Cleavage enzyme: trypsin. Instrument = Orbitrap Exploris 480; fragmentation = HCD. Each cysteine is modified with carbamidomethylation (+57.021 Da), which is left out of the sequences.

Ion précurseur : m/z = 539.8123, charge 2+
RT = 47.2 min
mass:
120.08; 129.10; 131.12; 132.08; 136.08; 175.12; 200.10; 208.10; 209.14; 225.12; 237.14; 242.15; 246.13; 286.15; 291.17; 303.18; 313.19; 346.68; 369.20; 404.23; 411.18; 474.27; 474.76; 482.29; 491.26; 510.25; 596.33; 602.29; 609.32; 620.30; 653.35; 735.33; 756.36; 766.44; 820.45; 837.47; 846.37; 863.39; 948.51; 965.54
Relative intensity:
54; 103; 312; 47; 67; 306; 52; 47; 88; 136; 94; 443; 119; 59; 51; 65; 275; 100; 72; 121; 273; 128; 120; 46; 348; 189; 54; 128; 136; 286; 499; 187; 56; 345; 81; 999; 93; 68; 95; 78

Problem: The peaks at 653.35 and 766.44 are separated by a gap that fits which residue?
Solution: Difference 113.09, in line with leucine or isoleucine (L/I) (residue mass 113.08).

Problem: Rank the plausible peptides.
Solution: IQAIGNLGHR
Posterior probability: 0.99

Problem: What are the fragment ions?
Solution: 175.12 is y1 | 200.10 is QA internal | 225.12 is b2-NH3 | 242.15 is b2 | 313.19 is b3 | 369.20 is y3 | 474.76 is y9-NH3^2+ | 482.29 is y4 | 596.33 is y5 | 653.35 is y6 | 766.44 is y7 | 820.45 is y8-NH3 | 837.47 is y8 | 948.51 is y9-NH3 | 965.54 is y9

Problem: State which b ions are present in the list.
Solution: b2 and b3.

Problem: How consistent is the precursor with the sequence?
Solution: Computed m/z 539.8094, giving +5.3 ppm error.

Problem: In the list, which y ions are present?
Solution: y1, y3, y4, y5, y6, y7, y8 and y9.